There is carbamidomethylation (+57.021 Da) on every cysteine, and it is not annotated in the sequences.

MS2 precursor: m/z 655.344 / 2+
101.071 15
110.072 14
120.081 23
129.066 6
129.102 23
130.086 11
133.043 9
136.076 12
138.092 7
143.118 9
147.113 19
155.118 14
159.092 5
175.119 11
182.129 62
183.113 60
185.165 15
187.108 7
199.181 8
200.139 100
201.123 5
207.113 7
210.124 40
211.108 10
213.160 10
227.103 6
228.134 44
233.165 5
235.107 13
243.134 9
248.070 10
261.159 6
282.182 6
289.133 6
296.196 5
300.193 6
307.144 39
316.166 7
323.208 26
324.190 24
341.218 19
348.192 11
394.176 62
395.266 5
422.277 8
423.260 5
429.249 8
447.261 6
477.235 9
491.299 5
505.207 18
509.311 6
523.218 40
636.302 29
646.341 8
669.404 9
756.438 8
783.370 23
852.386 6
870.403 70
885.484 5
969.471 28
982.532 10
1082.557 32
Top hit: QVLVSFIESCK (confidence 99%)
Modifications: only the fixed ones
Theoretical neutral mass: 1308.6748 Da
Explained intensity: 75%
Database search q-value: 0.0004
Protein match: DNA repair protein (A1507_07985, A0A177NMQ8)
Measured neutral mass: 1308.673 Da
Order not shown by the fragments: Q1-V2
Marked peaks: 147.113 = y1 | 307.144 = y2 | 394.176 = y3 | 523.218 = y4 | 636.302 = y5 | 783.370 = y6 | 870.403 = y7 | 969.471 = y8 | 1082.557 = y9 | 228.134 = b2 | 341.218 = b3 | 129.102 = y1-H2O | 130.086 = y1-NH3 | 289.133 = y2-H2O | 505.207 = y4-H2O | 852.386 = y7-H2O | 210.124 = b2-H2O | 211.108 = b2-NH3 | 323.208 = b3-H2O | 324.190 = b3-NH3 | 422.277 = b4-H2O | 423.260 = b4-NH3 | 509.311 = b5-H2O | 101.071 = a1 | 200.139 = a2 | 646.341 = prec-H2O²⁺ | 185.165 = internal VL-CO | 187.108 = internal VS | 207.113 = internal SF-CO | 213.160 = internal VL | 233.165 = internal FI-CO | 235.107 = internal SF | 243.134 = internal IE | 248.070 = internal SC | 261.159 = internal FI | 282.182 = internal LVS-H2O | 300.193 = internal LVS | 348.192 = internal SFI | 447.261 = internal LVSF | 477.235 = internal SFIE | 120.081 = immonium F | 133.043 = immonium C(cam)

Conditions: Species of origin: Methylomonas sp. Recorded for this sample: strain: DH-1; material: cells; medium: nitrate mineral salts medium with 20% methane. The proteins had been digested by trypsin. Instrument and fragmentation method: Q Exactive Plus, HCD.